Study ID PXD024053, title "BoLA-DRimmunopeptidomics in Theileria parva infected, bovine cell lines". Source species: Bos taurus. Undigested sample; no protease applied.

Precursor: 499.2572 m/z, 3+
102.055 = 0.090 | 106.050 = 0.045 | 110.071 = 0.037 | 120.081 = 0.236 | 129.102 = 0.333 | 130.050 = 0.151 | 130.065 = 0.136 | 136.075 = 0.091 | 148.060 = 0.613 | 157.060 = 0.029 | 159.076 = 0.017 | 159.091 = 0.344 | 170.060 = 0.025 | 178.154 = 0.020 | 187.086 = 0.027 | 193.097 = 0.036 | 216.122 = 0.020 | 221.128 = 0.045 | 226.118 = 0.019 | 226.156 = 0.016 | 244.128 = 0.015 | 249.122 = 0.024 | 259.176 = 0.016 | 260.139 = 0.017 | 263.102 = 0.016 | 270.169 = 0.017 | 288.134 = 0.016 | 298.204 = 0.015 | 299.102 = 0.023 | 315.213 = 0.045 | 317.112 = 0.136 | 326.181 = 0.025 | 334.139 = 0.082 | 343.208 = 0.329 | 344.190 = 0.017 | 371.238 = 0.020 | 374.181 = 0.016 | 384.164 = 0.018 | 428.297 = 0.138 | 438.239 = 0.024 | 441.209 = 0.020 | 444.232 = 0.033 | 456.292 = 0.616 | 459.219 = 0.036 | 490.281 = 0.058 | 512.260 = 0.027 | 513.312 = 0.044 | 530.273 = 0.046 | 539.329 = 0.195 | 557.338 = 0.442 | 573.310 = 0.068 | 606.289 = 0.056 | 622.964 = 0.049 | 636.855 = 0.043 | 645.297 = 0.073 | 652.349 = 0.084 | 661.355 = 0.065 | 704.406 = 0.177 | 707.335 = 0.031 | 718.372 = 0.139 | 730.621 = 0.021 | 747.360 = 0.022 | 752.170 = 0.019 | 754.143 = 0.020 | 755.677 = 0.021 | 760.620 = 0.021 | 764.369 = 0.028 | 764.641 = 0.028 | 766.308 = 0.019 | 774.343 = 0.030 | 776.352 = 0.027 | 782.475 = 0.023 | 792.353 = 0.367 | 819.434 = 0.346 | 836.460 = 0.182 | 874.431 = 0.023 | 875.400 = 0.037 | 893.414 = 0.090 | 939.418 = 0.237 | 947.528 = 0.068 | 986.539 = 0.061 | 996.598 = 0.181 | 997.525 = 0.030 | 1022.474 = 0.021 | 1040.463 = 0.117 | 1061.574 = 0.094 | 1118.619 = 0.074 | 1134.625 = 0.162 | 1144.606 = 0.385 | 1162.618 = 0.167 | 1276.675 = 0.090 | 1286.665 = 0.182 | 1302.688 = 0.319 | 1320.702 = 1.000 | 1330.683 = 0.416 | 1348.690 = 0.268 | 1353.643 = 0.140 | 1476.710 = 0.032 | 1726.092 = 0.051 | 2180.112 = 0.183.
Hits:
1. RSVITFDKGGTWE (prob. 0.99)
Mods: none | Share of listed intensity explained: 66% | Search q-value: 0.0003 | From protein: Sortilin-related receptor (SORL1, A0AAA9TD06) | Taxon: Bos taurus | Observed mass: 1494.750 Da | Residues the ladder does not order: R1-V3
Peak labels: 102.055 imm. E, 120.081 imm. F, 130.050 y1-H2O, 148.060 y1, 159.076 int(GT), 159.091 imm. W, 221.128 int(TF-CO), 244.128 int(DK), 249.122 int(TF), 260.139 int(TW-CO), 263.102 int(FD), 270.169 b5-H2O 2+, 288.134 int(TW), 315.213 a3, 326.181 b3-NH3, 334.139 y2, 343.208 b3, 344.190 b6-NH3 2+, 428.297 a4, 456.292 b4, 539.329 b5-H2O, 557.338 b5, 704.406 b6, 774.343 y7-H2O, 792.353 y7, 819.434 b7, 939.418 y8, 947.528 b8, 986.539 b9-H2O, 1040.463 y9, 1061.574 b10, 1134.625 a11, 1144.606 b11-H2O, 1162.618 b11, 1320.702 a12, 1330.683 b12-H2O, 1348.690 b12